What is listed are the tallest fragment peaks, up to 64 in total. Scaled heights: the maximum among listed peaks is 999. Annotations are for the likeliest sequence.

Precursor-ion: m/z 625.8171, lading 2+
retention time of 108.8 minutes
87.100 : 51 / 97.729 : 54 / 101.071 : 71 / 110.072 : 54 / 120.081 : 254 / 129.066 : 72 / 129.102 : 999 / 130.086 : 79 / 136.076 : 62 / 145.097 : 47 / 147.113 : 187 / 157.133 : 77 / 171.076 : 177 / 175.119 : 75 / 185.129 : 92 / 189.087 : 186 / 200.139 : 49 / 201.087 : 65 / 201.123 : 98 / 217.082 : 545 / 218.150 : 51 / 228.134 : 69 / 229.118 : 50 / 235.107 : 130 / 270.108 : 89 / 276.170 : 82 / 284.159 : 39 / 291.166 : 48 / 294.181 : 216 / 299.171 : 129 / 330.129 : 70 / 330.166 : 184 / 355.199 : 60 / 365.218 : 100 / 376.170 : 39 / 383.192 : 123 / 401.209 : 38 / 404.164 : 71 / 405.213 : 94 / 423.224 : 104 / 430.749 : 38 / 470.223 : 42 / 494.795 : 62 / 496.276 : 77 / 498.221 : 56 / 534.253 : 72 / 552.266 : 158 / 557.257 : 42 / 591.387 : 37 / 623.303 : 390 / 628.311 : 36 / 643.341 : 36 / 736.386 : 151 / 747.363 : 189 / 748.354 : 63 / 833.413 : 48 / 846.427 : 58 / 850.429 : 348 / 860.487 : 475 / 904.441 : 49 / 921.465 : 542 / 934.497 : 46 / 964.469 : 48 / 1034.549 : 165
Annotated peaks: y1 +K (147.113); y2 +F (294.181); y3 +E (423.224); y4 +E (552.266); y5 +A (623.303); y6 +L (736.386); y7 +N (850.429); y8 +A (921.465); y9 +I (1034.549); b2 +TD (217.082); b3 +I (330.166); y1-H2O (129.102); y1-NH3 (130.086); y2-H2O (276.170); y3-H2O (405.213); y4-H2O (534.253); y8-NH3 (904.441); b4-H2O (383.192); b5-NH3 (498.221); a2 (189.087); internal IA-CO (157.133); internal IA (185.129); internal NL-CO (200.139); internal AE (201.087); internal DI-CO (201.123); internal NL (228.134); internal DI (229.118); internal IAN (299.171); internal AEE (330.129); immonium F (120.081)
Interpretation: TDIANLAEEFK (confidence 0.99)
Chemical formula: C55H87N13O20; Mass error: +0.5 ppm; Matched intensity: 68%; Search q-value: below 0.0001; Source protein: Aconitate hydratase, mitochondrial (Aco2, Q99KI0); Protein positions: 313-323; Species: Mus musculus; Measured neutral mass: 1249.620 Da; Order not shown by the fragments: T1-D2

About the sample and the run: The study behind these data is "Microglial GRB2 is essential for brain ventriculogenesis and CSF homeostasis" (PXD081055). This sample is of Mus musculus origin. Sample conditions: material: whole brain; genotype: wild type (Grb2 fl/fl control). Cleavage enzyme: trypsin. Measured on Q Exactive Plus (HCD).